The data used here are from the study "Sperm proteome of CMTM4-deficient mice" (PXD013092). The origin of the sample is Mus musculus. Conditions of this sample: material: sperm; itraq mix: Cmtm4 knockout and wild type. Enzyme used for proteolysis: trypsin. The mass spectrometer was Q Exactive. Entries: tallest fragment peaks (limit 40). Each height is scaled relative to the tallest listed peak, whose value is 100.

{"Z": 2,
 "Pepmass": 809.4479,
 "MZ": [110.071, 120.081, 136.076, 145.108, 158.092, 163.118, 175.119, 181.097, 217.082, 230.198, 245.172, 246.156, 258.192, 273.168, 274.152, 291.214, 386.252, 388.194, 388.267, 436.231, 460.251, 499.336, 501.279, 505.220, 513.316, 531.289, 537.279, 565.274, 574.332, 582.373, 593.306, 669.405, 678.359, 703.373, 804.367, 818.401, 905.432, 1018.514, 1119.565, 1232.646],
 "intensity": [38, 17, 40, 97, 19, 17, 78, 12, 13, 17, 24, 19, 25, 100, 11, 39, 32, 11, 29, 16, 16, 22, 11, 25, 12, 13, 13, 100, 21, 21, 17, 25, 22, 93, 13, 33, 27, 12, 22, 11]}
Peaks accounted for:
175.12  y1
246.16  y2
574.33  y5
703.37  y6
818.40  y7
905.43  y8
1018.51  y9
1119.57  y10
1232.65  y11
273.17  b1
386.25  b2
499.34  b3
158.09  y1-NH3
582.37  b4-H2O
245.17  a1
145.11  intact tag
Top hit: (+144.10)-QLLTLSN(+0.98)ELSQAR 99%
Mods: an iTRAQ 4-plex tag on the N-terminus and deamidation on N7
Stretches of unproven order: L9-Q11